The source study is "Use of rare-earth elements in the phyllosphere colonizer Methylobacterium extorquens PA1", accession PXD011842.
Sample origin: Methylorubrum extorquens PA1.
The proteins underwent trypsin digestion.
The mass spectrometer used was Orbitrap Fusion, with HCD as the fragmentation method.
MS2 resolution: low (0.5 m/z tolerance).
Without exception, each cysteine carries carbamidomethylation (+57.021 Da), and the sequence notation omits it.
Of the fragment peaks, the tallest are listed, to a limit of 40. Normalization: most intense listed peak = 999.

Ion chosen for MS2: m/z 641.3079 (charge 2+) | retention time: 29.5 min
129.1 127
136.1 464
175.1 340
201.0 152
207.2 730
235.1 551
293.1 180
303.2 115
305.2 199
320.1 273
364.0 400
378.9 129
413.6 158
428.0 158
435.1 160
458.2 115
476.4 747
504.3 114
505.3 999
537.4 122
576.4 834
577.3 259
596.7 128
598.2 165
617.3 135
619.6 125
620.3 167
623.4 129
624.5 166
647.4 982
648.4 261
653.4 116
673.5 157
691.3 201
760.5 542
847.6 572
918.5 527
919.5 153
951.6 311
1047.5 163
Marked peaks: 175.1 is y1+ +R | 505.3 is y5+ | 576.4 is y6+ +A | 647.4 is y7+ +A | 760.5 is y8+ +L | 847.6 is y9+ +S | 918.5 is y10+ +A | 1047.5 is y11+ +E | 235.1 is b2+ +AY | 364.0 is b3+ +E | 435.1 is b4+ +A | 504.3 is b5-H2O+ | 617.3 is b6-H2O+ | 207.2 is a2+ | 136.1 is Imm-Y | 577.3 is y6+ 13C | 648.4 is y7+ 13C | 919.5 is y10+ 13C
Peptide: AYEASLAAGGSER (0.99)
Modified residues: none
Formula: C53H84N16O21
Monoisotopic mass: 1280.5997 Da
Error: +1.2 ppm
Share of listed intensity explained: 66%
Cleavages seen: 8 of 12
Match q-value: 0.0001
Residues whose order the peaks leave open: A1-Y2, G9-E12